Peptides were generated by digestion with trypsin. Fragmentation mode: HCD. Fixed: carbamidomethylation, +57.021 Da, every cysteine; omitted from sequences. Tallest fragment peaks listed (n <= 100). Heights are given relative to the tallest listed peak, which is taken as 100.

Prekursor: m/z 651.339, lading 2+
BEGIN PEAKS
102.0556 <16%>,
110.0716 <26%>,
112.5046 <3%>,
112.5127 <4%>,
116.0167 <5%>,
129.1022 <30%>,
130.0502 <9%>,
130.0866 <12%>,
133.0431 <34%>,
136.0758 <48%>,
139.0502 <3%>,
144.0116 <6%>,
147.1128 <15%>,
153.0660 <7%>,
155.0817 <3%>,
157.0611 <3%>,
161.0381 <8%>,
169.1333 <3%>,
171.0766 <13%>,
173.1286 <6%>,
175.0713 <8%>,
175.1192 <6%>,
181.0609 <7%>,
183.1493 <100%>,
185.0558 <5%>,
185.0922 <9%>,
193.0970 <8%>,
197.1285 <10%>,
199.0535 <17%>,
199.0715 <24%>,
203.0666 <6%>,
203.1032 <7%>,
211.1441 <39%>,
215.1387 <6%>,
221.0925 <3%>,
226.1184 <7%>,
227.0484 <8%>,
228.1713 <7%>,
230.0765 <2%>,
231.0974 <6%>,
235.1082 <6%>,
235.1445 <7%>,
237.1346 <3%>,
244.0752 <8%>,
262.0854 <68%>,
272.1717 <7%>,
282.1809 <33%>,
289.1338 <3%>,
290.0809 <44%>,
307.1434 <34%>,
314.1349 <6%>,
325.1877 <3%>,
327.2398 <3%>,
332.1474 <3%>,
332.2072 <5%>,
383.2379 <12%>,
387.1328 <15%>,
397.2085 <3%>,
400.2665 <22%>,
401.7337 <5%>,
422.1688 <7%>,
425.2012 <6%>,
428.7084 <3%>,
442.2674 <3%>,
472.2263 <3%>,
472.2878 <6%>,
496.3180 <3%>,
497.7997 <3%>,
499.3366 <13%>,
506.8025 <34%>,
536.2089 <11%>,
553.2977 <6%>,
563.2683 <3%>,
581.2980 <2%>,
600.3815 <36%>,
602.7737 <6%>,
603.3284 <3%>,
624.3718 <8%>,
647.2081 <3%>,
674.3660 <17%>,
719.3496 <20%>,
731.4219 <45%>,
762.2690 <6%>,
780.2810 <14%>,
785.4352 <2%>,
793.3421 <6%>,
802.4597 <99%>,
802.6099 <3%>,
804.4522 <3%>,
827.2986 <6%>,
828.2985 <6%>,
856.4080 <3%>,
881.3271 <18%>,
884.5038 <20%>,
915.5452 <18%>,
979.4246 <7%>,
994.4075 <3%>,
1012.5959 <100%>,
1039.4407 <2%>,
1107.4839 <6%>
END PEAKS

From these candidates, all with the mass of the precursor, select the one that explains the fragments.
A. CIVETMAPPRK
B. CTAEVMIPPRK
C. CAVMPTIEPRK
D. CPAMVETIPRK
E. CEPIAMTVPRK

Answer E: CEPIAMTVPRK. Matches (b and y ions) = 2 for A, 3 for B, 2 for C, 2 for D and 12 for E.

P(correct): 99%
Fragment matches: 147.1128 -> y1; 400.2665 -> y3; 499.3366 -> y4; 600.3815 -> y5; 731.4219 -> y6; 802.4597 -> y7; 401.7337 -> y7^2; 915.5452 -> y8; 1012.5959 -> y9; 506.8025 -> y9^2; 290.0809 -> b2; 387.1328 -> b3; 129.1022 -> y1-18; 130.0866 -> y1-17; 383.2379 -> y3-17; 785.4352 -> y7-17; 497.7997 -> y9-18^2; 133.0431 -> a1; 262.0854 -> a2; 169.1333 -> VP-28 internal; 183.1493 -> PI-28 internal; 197.1285 -> VP internal; 211.1441 -> PI internal; 282.1809 -> PIA internal; 102.0556 -> imm(E)